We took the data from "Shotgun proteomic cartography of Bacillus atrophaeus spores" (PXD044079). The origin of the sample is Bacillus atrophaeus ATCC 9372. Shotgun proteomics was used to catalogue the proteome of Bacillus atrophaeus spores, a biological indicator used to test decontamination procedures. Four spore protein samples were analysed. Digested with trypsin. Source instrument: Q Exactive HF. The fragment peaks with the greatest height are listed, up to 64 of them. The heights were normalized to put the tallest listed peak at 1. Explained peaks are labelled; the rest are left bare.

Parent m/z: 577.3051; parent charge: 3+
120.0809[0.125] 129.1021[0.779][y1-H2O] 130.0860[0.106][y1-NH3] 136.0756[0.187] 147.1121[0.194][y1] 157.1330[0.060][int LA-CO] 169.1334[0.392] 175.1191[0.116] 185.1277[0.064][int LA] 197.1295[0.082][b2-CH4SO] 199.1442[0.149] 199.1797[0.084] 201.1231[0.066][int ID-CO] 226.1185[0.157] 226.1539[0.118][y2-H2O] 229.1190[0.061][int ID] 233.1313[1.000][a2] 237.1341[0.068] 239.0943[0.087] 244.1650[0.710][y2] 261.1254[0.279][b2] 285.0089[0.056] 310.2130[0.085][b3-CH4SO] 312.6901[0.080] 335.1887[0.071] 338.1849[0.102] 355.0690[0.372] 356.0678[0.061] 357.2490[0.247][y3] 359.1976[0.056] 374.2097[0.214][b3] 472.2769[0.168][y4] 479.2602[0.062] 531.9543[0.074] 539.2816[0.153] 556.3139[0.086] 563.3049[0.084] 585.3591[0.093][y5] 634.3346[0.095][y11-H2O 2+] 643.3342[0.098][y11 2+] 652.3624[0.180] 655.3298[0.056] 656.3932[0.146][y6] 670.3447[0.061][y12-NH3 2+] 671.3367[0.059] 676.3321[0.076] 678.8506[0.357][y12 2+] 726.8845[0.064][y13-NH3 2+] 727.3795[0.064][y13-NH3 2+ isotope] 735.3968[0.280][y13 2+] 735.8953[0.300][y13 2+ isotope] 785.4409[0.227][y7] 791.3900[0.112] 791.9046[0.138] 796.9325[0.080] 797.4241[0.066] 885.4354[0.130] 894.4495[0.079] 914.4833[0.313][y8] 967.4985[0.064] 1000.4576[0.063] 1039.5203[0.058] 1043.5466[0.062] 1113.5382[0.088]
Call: M[Oxidation]ILAENKEEAIDLPK
Conf.: 0.99
PTMs: oxidation on M1 | Chemical formula: C75H128N18O26S | Share of listed intensity explained: 62% | Bond coverage: 11 of 14 | Order taken from the database: M1-I2, E5-K7